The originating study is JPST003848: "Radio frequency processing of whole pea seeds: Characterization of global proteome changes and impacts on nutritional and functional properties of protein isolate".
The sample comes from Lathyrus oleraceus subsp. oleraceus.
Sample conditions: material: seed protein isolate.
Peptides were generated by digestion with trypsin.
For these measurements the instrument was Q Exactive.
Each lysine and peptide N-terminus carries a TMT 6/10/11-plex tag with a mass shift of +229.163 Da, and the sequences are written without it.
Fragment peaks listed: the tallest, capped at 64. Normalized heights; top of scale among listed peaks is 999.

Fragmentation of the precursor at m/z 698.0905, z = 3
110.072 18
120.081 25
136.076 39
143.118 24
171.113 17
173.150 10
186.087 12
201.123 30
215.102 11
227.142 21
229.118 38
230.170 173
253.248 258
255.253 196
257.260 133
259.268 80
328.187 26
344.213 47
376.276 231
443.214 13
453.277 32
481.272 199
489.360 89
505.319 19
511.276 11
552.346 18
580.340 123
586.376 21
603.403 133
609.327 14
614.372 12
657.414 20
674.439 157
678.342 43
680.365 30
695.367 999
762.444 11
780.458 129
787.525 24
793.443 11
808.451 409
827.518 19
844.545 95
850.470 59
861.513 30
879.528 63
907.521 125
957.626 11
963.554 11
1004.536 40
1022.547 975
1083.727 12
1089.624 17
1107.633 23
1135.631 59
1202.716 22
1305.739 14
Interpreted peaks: 376.28 is y1, 489.36 is y2, 603.40 is y3, 674.44 is y4, 787.53 is y5, 844.55 is y6, 957.63 is y7, 344.21 is b1, 481.27 is b2, 580.34 is b3, 695.37 is b4, 808.45 is b5, 907.52 is b6, 1022.55 is b7, 1135.63 is b8, 1305.74 is b10, 586.38 is y3-NH3, 657.41 is y4-NH3, 827.52 is y6-NH3, 678.34 is b4-NH3, 1004.54 is b7-H2O, 793.44 is b13-H2O^2, 453.28 is a2, 552.35 is a3, 780.46 is a5, 879.53 is a6, 1107.63 is a8, 143.12 is int(LG-CO), 171.11 is int(LG), 186.09 is int(AN), 201.12 is int(DL-CO), 215.10 is int(VD), 229.12 is int(DL), 328.19 is int(VDL), 443.21 is int(DLVD), 110.07 is imm H, 230.17 is cleaved tag
Ranked matches:
1) NHVDLVDLLGIANLK [firm, 99%]
Modified residues: only the fixed ones; Elemental formula: C89[13C]8H164N22[15N]2O26; Calculated monoisotopic mass: 2091.2458 Da; Error: +1.9 ppm; Matched intensity: 82%; Bonds covered: 14 of 14; From protein: serine--tRNA ligase (KIW84_064047, A0A9D5AAJ3); Location: 142-156; Precursor neutral mass: 2091.250 Da; Order not shown by the fragments: none